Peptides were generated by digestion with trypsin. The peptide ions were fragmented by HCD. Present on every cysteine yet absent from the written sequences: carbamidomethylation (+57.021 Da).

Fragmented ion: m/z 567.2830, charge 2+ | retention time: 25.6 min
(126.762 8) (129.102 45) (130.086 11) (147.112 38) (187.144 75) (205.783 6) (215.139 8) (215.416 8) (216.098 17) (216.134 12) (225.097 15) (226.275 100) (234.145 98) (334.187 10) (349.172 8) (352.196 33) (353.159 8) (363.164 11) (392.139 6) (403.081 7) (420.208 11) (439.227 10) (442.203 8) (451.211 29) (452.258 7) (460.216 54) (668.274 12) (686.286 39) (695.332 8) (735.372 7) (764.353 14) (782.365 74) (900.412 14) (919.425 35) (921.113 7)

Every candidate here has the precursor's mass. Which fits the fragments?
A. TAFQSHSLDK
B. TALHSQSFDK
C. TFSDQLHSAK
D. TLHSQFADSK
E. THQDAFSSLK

D, sequence TLHSQFADSK. Number of matched b and y ions: 1 for A, 1 for B, 1 for C, 12 for D and 1 for E.

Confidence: almost certain
Fragment annotation: 129.10 (y1-H2O+) | 130.09 (y1-NH3+) | 147.11 (y1+) | 187.14 (a2+) | 215.14 (b2+) | 216.10 (int(SQ)) | 216.13 (y2-H2O+) | 225.10 (int(HS)) | 234.15 (y2+) | 334.19 (b3-H2O+) | 349.17 (y3+) | 352.20 (b3+) | 353.16 (int(HSQ)) | 363.16 (int(SQF)) | 420.21 (y4+) | 439.23 (b4+) | 442.20 (b8-NH3++) | 451.21 (y8-H2O++) | 460.22 (y8++) | 695.33 (y6+) | 764.35 (y7-H2O+) | 782.37 (y7+) | 900.41 (b8+) | 919.43 (y8+)